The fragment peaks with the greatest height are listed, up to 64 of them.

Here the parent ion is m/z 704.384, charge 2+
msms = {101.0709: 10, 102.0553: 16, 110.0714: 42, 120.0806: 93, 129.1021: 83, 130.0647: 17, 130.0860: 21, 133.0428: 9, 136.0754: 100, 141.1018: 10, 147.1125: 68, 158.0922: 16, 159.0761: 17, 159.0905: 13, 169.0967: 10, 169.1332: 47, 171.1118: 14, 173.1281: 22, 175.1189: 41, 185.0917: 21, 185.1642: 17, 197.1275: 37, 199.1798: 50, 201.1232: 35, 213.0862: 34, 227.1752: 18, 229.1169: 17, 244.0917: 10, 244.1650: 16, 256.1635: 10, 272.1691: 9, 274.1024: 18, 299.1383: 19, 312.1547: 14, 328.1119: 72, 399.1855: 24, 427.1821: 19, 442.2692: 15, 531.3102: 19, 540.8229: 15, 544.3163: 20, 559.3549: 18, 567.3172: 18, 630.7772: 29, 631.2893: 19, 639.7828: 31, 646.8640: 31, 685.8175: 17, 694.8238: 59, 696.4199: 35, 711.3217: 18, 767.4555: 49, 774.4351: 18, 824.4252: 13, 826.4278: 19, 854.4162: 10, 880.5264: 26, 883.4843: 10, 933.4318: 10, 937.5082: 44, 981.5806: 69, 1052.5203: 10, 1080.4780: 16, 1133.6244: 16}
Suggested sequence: DPDVTLAHLLSAR
Confidence in the match: 99%
Theoretical neutral mass: 1406.7518 Da; Explained intensity: 30%; Measured neutral mass: 1406.753 Da; Residues whose order the peaks leave open: L9-A12
Marked peaks: 175.1189 -> y1, 559.3549 -> y5, 696.4199 -> y6, 767.4555 -> y7, 880.5264 -> y8, 981.5806 -> y9, 540.8229 -> y10++, 646.8640 -> y12++, 213.0862 -> b2, 328.1119 -> b3, 427.1821 -> b4, 158.0922 -> y1-NH3, 185.0917 -> a2, 399.1855 -> a4, 312.1547 -> internal PDV, 110.0714 -> H immonium

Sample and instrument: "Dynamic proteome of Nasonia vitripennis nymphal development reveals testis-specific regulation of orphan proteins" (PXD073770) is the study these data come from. This sample is of Nasonia vitripennis origin. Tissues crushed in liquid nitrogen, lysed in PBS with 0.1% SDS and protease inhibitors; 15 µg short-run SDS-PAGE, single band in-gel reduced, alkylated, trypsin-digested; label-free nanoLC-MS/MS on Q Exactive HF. The proteins were cleaved with trypsin. Source instrument: Q Exactive HF.